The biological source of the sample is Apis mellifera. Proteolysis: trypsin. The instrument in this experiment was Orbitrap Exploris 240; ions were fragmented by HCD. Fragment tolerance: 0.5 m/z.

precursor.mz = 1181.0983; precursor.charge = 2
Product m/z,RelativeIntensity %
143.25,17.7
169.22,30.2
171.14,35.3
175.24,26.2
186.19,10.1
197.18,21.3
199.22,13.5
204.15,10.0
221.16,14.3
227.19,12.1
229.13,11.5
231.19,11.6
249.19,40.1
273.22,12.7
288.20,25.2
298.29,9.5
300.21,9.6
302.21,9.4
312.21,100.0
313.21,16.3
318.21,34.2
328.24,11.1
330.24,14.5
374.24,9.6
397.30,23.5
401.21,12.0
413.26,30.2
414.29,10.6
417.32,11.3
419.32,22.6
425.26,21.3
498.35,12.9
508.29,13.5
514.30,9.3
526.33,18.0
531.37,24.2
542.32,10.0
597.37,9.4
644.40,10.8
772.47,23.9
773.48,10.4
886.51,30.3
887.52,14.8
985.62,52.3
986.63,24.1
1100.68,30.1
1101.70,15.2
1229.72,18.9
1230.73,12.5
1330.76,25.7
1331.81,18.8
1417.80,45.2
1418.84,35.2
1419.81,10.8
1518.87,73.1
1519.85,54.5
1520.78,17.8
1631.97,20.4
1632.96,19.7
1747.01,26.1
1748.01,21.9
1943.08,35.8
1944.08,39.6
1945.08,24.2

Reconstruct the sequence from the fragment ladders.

Precursor (2+) at m/z 1181.0983: neutral mass 2360.182 Da.

With water plus a proton (19.018) as the starting point, the y ladder from the C-terminus reads:
y1 175.24: +156.22 = R
y2 288.20: +112.96 = L/I
y3 417.32: +129.12 = E
y4 531.37: +114.05 = N
y5 644.40: +113.03 = L/I
y ion 772.47: +128.07 = a gap that may be K/Q, or A + G (this step gives no order)
y ion 886.51: +114.04 = N
y ion 985.62: +99.11 = V
y ion 1100.68: +115.06 = D
y ion 1229.72: +129.04 = E
y ion 1330.76: +101.04 = T
y ion 1417.80: +87.04 = S
y ion 1518.87: +101.07 = T
y ion 1631.97: +113.10 = L/I
y ion 1747.01: +115.04 = D
y ion 1943.08: +196.07 = a gap that may be P + V (this step gives no order)
What is left from the last y ion to MH+: 418.11 = a stretch of undetermined residues

b series, reading in from the N-terminus, initial value a proton (1.007):
b2 171.14: +170.13 = a gap that may be A + V, or G + L/I (this step gives no order)
b3 318.21: +147.07 = F
b4 419.32: +101.11 = T
b ion 1945.08: +1525.76 = a stretch of undetermined residues
Last b -> MH+ - H2O (whole peptide): 398.10 = a stretch of undetermined residues

Partial sequence: [170.13]FT[196.07]DLTSTEDVN[128.07]LNELR. Read L as L or I.

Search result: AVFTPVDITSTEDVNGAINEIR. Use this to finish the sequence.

AV accounts for the 170.13 gap (calc. 170.106).
PV accounts for the 196.07 gap (calc. 196.121).
GA accounts for the 128.07 gap (calc. 128.059).
The peptide's calculated mass is 2360.186 Da.

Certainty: very high
Explained peaks: 1518.87 (y14+) | 1519.85 (y14+ iso1) | 985.62 (y9+) | 1417.80 (y13+) | 1944.08 (y18+ iso1) | 1943.08 (y18+) | 171.14 (b2+) | 1418.84 (y13+ iso1) | 318.21 (b3+) | 886.51 (y8+) | 1100.68 (y10+) | 175.24 (y1+) | 1747.01 (y16+) | 1330.76 (y12+) | 288.20 (y2+) | 1945.08 (b19+) | 531.37 (y4+) | 986.63 (y9+ iso1) | 772.47 (y7+) | 419.32 (b4+) | 1748.01 (y16+ iso1) | 1631.97 (y15+) | 1632.96 (y15+ iso1) | 1229.72 (y11+) | 1331.81 (y12+ iso1) | 143.25 (a2+) | 1101.70 (y10+ iso1) | 887.52 (y8+ iso1) | 498.35 (b5-H2O+) | 1230.73 (y11+ iso1) | 401.21 (b4-H2O+) | 417.32 (y3+) | 644.40 (y5+) | 773.48 (y7+ iso1) | 300.21 (b3-H2O+) | 597.37 (b6-H2O+) | 514.30 (y4-NH3+)